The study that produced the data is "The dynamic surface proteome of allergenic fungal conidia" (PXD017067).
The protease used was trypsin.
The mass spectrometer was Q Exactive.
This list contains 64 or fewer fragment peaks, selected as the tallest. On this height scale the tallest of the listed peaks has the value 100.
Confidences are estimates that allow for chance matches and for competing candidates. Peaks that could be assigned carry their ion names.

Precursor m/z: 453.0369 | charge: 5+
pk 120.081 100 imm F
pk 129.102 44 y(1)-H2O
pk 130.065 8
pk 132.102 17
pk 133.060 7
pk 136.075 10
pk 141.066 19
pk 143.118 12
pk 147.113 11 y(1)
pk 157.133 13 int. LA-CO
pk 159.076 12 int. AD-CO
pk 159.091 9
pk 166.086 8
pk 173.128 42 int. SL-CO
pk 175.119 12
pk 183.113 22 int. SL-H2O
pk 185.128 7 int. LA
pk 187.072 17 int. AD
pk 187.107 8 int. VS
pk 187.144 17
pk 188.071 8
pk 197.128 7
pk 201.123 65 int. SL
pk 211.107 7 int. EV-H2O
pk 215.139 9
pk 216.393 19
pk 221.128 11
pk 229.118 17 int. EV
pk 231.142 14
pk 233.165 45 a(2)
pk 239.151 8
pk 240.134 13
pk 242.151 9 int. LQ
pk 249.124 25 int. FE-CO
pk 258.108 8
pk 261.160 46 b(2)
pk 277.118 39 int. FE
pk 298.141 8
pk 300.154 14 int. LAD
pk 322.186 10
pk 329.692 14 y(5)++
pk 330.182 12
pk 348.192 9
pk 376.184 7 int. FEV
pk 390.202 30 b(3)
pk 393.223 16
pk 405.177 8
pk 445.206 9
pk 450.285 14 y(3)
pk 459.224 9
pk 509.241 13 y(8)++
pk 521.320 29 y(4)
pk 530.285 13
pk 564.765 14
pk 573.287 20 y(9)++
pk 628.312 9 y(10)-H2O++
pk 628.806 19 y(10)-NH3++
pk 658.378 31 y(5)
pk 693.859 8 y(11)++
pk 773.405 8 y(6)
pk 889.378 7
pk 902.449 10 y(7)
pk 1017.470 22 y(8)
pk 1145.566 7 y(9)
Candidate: IFEVSLADLQKDEDHAFRK - 99%
Modified residues: none
Molecular formula: C101H157N27O32
Precursor mass error: -0.3 ppm
Cleavages seen: 11 of 18
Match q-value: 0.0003
Order taken from the database: I1-F2, V4-D8, L9-Q10, F17-R18